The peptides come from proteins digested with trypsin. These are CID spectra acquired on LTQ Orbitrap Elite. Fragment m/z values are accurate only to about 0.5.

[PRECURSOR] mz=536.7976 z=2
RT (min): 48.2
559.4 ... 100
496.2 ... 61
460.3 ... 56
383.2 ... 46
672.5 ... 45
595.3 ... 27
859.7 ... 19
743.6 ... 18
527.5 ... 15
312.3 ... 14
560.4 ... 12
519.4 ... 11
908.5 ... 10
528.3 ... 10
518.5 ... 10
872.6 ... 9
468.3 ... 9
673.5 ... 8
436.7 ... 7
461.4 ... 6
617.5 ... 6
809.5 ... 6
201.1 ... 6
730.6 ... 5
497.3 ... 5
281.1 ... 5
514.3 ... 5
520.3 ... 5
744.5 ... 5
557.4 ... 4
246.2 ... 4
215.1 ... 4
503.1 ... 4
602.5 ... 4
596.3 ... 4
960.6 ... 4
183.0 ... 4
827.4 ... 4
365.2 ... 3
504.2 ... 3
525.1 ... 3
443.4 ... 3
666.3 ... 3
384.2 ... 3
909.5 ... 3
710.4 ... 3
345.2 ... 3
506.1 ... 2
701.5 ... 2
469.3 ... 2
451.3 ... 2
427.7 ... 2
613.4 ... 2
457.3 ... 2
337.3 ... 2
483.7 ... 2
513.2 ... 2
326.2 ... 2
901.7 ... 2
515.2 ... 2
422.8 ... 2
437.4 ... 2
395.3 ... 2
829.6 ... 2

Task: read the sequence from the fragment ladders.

Precursor m/z 536.7976 at 2+ works out to 1071.581 Da neutral mass.

y series | from C-terminus | start H2O + H+ (19.018):
y2 246.2: +227.2 = perhaps A + R, or K/Q + V, or L/I + N (order unknown)
y3 345.2: +99.0 = V
y4 460.3: +115.1 = D
y5 559.4: +99.1 = V
y6 672.5: +113.1 = L/I
y7 743.6: +71.1 = A
y8 872.6: +129.0 = E
Spacing between the final y ion and MH+: 200.0 = perhaps A + E, or C + P, or L/I + S, or T + V (order unknown)

The b series is read from the N-terminus and starts from a proton (1.007):
b2 201.1: +200.1 = perhaps A + E, or C + P, or L/I + S, or T + V (order unknown)
b? 514.3: +313.2 = an unassigned stretch
b? 613.4: +99.1 = V

These singly charged ions give only part of the sequence: (200.1 Da)EALVDV(227.2 Da). Leu and Ile weigh the same, so both are written L.

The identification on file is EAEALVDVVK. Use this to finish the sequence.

200.1: EA, 200.080 by calculation
227.2: VK, 227.163 by calculation
Peptide mass: 1071.581 Da (calculated).

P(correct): 99%
Marked peaks: b2-H2O 183.0, b2 201.1, y2 246.2, b3-H2O 312.3, y3 345.2, b4-H2O 383.2, b4-H2O iso1 384.2, y4 460.3, y4 iso1 461.4, b5-H2O 496.2, b5-H2O iso1 497.3, b5 514.3, b5 iso1 515.2, y5 559.4, y5 iso1 560.4, b6-H2O 595.3, b6-H2O iso1 596.3, b6 613.4, y6 672.5, y6 iso1 673.5, b7-H2O 710.4, y7 743.6, y7 iso1 744.5, b8-H2O 809.5, y8 872.6, b9-H2O 908.5, b9-H2O iso1 909.5